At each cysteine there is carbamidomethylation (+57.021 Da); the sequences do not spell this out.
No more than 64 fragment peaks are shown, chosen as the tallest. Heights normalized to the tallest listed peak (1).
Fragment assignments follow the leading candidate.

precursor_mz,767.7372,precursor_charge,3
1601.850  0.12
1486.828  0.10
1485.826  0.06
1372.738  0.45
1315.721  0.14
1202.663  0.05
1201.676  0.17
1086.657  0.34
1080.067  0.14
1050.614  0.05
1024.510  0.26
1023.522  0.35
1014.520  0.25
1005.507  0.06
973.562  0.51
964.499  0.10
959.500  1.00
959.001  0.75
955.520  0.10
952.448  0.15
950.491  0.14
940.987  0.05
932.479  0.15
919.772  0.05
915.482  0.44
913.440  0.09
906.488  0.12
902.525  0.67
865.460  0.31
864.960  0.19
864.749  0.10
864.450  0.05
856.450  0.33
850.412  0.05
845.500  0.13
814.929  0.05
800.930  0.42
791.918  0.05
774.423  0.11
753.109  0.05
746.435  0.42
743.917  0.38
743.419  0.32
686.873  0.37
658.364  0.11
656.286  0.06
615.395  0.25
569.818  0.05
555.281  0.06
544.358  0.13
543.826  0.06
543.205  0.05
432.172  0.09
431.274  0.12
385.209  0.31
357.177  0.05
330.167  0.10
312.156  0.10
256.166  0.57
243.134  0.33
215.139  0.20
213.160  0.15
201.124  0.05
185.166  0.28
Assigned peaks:
y3 +QRK	431.274
y4 +L	544.358
y5 +A	615.395
y6 +M	746.435
y7 +V	845.500
y8 +G	902.525
y9 +A	973.562
y10 +L	1086.657
y10++	543.826
y11 +D	1201.676
y12 +N	1315.721
y12++	658.364
y13 +G	1372.738
y13++	686.873
y14 +L	1485.826
y14++	743.419
y15++ +D	800.930
y16++ +Q	864.960
y17++ +T	915.482
y18++ +S	959.001
y19++ +E	1023.522
y20++ +I	1080.067
b2 +[Carbamyl]-VI	256.166
b3 +E	385.209
y15-H2O++	791.918
y16-NH3++	856.450
y18-NH3++	950.491
y19-H2O++	1014.520
b5-H2O	555.281
internal IE-CO	215.139
internal IE	243.134
internal IES-H2O	312.156
internal IES	330.167
internal QDL	357.177
internal STQD	432.172
y14++ 13C	743.917
y16++ 13C	865.460
y18++ 13C	959.500
y14 13C	1486.828
Rank 1: [Carbamyl]-VIESTQDLGNDLAGVMALQRK - 99%
Calculated mass: 2300.1794 Da; Error: +4.5 ppm; Protein match: Spectrin beta chain, non-erythrocytic 1 (SPTBN1, Q01082); Order not fixed by the main ion series: Q19-K21

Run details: Sample: Homo sapiens. The proteins had been digested by trypsin. Dissociation method: HCD.